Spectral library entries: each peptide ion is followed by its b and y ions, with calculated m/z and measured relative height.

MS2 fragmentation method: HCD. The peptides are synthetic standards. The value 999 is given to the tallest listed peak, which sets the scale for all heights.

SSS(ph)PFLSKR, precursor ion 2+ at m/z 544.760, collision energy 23
(175.07,130) <b2>
(175.12,90) <y1>
(303.21,50) <y2>
(342.07,220) <b3>
(374.23,989) <y6^2>
(390.25,230) <y3>
(457.73,340) <y7^2>
(501.24,60) <y8^2>
(503.33,170) <y4>
(586.19,40) <b5>
(650.40,40) <y5>
(699.27,30) <b6>
(747.45,999) <y6>

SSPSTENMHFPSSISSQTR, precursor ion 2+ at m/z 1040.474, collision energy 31
(175.12,50) <y1>
(276.17,20) <y2>
(491.26,30) <y4>
(578.29,80) <y5>
(589.25,10) <b6>
(623.81,20) <y11^2>
(691.37,20) <y6>
(703.29,20) <b7>
(746.35,40) <y13^2>
(778.41,30) <y7>
(810.88,20) <y14^2>
(834.33,50) <b8>
(861.40,40) <y15^2>
(865.44,40) <y8>
(904.92,20) <y16^2>
(953.44,310) <y17^2>
(962.49,999) <y9>
(971.39,160) <b9>
(996.96,20) <y18^2>
(1109.56,450) <y10>
(1118.46,180) <b10>
(1246.62,270) <y11>
(1377.66,70) <y12>
(1491.70,60) <y13>
(1620.74,30) <y14>
(1721.79,10) <y15>
(1808.82,20) <y16>

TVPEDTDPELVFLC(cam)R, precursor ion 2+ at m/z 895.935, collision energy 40
(175.12,110) <y1>
(201.12,30) <b2>
(335.15,70) <y2>
(448.23,60) <y3>
(595.30,130) <y4>
(694.37,100) <y5>
(807.45,150) <y6>
(936.50,50) <y7>
(1033.55,999) <y8>
(1148.58,50) <y9>
(1249.62,50) <y10>
(1364.65,50) <y11>
(1493.69,30) <y12>
(1590.75,20) <y13>

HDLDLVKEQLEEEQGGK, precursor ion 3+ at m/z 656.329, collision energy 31
(147.11,263) <y1>
(195.11,158) <y4^2>
(204.13,105) <y2>
(253.09,736) <b2>
(261.16,315) <y3>
(366.18,105) <b3>
(389.21,210) <y4>
(475.75,263) <b8^2>
(481.20,368) <b4>
(518.26,158) <y5>
(539.78,158) <b9^2>
(594.29,526) <b5>
(596.32,53) <b10^2>
(637.81,473) <y11^2>
(647.30,999) <y6>
(660.84,53) <b11^2>
(687.35,158) <y12^2>
(693.36,999) <b6>
(725.36,105) <b12^2>
(743.89,158) <y13^2>
(776.34,526) <y7>
(801.40,158) <y14^2>
(857.95,421) <y15^2>
(889.43,579) <y8>
(915.46,631) <y16^2>
(1017.48,263) <y9>
(1146.53,473) <y10>
(1274.62,158) <y11>

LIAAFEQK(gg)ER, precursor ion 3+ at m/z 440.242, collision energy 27
(175.12,200) <y1>
(227.18,500) <b2>
(273.65,20) <y3^2>
(298.21,120) <b3>
(304.16,380) <y2>
(337.68,50) <y4^2>
(369.25,70) <b4>
(402.20,50) <y5^2>
(475.74,949) <y6^2>
(511.26,330) <y7^2>
(516.32,40) <b5>
(546.30,669) <y3>
(546.78,719) <y8^2>
(603.32,120) <y9^2>
(674.36,929) <y4>
(803.40,999) <y5>
(950.47,559) <y6>
(1021.51,190) <y7>
(1092.54,40) <y8>

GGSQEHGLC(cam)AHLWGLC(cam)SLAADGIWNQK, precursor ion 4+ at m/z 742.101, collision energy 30
(147.11,38) <y1>
(275.17,89) <y2>
(389.21,329) <y3>
(535.25,25) <b15^3>
(567.74,114) <b11^2>
(575.29,771) <y4>
(624.28,164) <b12^2>
(688.38,76) <y5>
(717.32,202) <b13^2>
(745.40,493) <y6>
(745.83,961) <b14^2>
(802.38,771) <b15^2>
(860.43,594) <y7>
(882.39,443) <b16^2>
(925.91,999) <b17^2>
(931.46,619) <y8>
(982.45,291) <b18^2>
(1002.50,443) <y9>
(1017.97,303) <b19^2>
(1053.49,38) <b20^2>
(1111.00,76) <b21^2>
(1139.51,152) <b22^2>
(1247.56,101) <b12>